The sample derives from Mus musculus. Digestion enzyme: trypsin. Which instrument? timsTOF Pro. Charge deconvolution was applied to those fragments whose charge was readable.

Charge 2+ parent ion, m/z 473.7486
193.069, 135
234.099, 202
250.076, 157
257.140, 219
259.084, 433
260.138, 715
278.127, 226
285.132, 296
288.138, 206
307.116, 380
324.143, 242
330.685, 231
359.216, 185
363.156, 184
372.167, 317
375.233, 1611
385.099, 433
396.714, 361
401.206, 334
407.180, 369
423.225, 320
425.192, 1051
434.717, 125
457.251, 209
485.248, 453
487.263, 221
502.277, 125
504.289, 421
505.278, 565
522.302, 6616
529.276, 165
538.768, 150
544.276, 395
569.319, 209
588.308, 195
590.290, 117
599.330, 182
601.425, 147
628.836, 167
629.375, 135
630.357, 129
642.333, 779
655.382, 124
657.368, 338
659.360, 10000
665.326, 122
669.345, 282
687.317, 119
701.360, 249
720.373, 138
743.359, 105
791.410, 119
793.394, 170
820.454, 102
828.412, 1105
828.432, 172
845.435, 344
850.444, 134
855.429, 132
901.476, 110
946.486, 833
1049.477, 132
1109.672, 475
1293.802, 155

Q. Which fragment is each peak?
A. y3+ 375.233; y4+ 522.302; y5+ 659.360; y6+ 845.435; y6++ 423.225; b2+ 288.138; b3+ 425.192; y4-H2O+ 504.289; y4-NH3+ 505.278; y5-NH3+ 642.333; y6-NH3+ 828.412; b3-H2O+ 407.180; a2+ 260.138; precursor+ 946.486; internal HF-CO 257.140; internal HF 285.132; internal WH 324.143; internal HFS 372.167; internal HFSI 485.248

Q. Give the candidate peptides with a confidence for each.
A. TWHFSIR
Confidence: 95%